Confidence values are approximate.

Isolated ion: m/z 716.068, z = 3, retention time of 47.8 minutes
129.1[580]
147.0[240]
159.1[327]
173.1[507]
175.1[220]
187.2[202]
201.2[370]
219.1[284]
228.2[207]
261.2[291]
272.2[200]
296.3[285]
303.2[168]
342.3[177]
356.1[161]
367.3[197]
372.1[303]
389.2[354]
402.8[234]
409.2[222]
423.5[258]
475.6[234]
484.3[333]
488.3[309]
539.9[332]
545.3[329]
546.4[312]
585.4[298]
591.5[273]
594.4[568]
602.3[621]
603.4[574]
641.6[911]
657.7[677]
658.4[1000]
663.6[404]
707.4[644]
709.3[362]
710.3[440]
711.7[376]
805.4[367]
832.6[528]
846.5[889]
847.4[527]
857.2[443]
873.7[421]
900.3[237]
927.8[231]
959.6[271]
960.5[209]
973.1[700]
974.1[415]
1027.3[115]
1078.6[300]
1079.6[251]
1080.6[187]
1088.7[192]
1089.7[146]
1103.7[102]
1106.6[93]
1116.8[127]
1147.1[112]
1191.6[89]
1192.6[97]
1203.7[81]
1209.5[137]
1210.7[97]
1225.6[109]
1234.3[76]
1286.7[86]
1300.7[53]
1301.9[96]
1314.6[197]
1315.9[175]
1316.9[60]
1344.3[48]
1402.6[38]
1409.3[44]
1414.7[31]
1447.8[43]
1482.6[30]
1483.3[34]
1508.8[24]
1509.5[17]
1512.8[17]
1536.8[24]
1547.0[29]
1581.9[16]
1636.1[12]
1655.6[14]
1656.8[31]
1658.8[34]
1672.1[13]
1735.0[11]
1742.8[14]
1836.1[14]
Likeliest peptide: SAHLKVPVPEEISVDLEKR
Assignment confidence: 0.98
Could also be: none in contention
Modified residues: none; Monoisotopic mass: 2145.1794 Da; Backbone bonds with an ion: 12 of 18; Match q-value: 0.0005; Protein: Rho guanine nucleotide exchange factor 12 (Arhgef12, Q8R4H2); Taxon: Mus musculus
Peak assignments:
b2: 159.1
y1: 175.1
b3: 296.3
y2: 303.2
b7 2+: 367.3
b4: 409.2
y4: 545.3
b11-H2O 2+: 585.4
b11 2+: 594.4
y17 3+: 663.6
y12 2+: 707.4
precursor-H2O 3+: 710.3
y14 2+: 805.4
b8: 832.6
y7: 846.5
y7 isotope: 847.4
y8: 959.6
y8 isotope: 960.5
y9: 1088.7
y9 isotope: 1089.7
b12: 1300.7
y11: 1314.6

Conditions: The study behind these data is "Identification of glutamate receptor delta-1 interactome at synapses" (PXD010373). The sample comes from Mus musculus. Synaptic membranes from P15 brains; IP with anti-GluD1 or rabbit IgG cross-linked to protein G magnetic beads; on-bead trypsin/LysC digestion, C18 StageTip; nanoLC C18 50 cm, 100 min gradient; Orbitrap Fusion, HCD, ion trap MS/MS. Conditions of this sample: strain: Swiss; material: brain synaptic membrane fraction; time: postnatal day 15; extract: immunoprecipitation, on-bead tryptic digest. Digestion: trypsin. For these measurements the instrument was Orbitrap Fusion Lumos and fragmentation was done by HCD. Expect fragment mass errors of up to 0.5 m/z.